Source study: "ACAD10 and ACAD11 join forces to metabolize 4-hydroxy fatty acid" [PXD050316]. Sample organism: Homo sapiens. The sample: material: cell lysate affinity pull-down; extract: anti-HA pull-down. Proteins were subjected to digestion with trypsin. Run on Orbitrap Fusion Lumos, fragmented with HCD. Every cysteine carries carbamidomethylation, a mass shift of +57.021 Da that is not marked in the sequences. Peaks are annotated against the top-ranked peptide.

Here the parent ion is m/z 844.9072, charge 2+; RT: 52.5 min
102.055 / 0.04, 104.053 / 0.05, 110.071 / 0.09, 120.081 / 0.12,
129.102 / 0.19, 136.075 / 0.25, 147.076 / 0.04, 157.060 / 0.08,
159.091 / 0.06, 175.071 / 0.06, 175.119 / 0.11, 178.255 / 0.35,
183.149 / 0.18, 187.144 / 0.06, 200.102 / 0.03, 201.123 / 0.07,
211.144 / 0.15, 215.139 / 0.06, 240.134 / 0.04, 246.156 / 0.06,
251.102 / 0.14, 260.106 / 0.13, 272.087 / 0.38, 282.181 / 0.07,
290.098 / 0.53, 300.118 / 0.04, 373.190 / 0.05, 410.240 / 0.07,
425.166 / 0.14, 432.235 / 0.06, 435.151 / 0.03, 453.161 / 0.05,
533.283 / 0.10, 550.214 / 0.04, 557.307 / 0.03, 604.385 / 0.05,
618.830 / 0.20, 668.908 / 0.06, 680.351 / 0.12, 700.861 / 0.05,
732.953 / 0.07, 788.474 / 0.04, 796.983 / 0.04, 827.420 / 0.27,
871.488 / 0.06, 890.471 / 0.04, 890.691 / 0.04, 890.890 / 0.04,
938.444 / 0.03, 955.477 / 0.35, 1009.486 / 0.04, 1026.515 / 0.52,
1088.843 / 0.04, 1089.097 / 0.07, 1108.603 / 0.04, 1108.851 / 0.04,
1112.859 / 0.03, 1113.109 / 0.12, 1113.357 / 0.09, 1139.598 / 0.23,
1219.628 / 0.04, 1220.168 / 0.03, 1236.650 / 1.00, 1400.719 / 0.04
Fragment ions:
y1 +R	175.12
y2 +A	246.16
y3 +W	432.24
y4 +T	533.28
y5 +F	680.35
y6 +F	827.42
y7 +Q	955.48
y8 +A	1026.52
y9 +L	1139.60
y10 +P	1236.65
y10++	618.83
b2 +SS	175.07
b3 +D	290.10
b4 +Y	453.16
b5 +P	550.21
y7-NH3	938.44
y8-NH3	1009.49
y10-NH3	1219.63
b2-H2O	157.06
b3-H2O	272.09
b4-H2O	435.15
a2	147.08
a4	425.17
int. PL-CO	183.15
int. AQ	200.10
int. PL	211.14
int. PLA	282.18
int. PLAQ	410.24
int. PLAQF	557.31
immonium F	120.08
immonium Y	136.08
immonium W	159.09
Putative IDs:
1. SSDYPLAQFFTWAR, probability 0.99
Elemental formula: C80H109N19O22
Calculated monoisotopic mass: 1687.7995 Da
Mass error: +0.2 ppm
Bonds covered: 12 of 13
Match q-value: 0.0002
Protein: Acyl-CoA dehydrogenase family member 10 (ACAD10, Q6JQN1)
Taxon: Homo sapiens
Neutral mass: 1687.800 Da
Peptide ends: one end was not made by the enzyme